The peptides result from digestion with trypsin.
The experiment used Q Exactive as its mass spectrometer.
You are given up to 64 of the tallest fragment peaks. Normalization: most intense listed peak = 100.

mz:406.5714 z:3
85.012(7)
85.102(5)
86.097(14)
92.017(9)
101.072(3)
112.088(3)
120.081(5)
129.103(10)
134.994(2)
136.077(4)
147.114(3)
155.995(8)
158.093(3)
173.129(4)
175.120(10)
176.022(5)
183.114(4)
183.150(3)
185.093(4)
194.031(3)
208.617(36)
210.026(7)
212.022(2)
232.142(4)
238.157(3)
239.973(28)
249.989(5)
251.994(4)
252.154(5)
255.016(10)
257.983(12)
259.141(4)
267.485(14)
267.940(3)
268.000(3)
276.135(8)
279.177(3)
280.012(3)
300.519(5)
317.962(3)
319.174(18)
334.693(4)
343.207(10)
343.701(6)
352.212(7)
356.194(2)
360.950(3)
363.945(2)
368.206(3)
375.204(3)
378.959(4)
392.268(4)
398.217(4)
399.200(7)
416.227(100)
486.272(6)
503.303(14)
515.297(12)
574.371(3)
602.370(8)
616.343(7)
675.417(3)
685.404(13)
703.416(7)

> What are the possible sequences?
1) KVFQVTVPSGR 0.99

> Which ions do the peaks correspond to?
  175.120 y1
  232.142 y2
  319.174 y3
  416.227 y4
  208.617 y4(2+)
  515.297 y5
  616.343 y6
  503.303 b4
  252.154 b4(2+)
  602.370 b5
  703.416 b6
  352.212 b6(2+)
  158.093 y1-17
  398.217 y4-18
  399.200 y4-17
  486.272 b4-17
  685.404 b6-18
  343.207 b6-18(2+)
  343.701 b6-17(2+)
  574.371 a5
  675.417 a6
  185.093 int(PS)
  276.135 int(FQ)
  375.204 int(VFQ)
  101.072 Imm-Q
  112.088 Imm-R-17
  120.081 Imm-F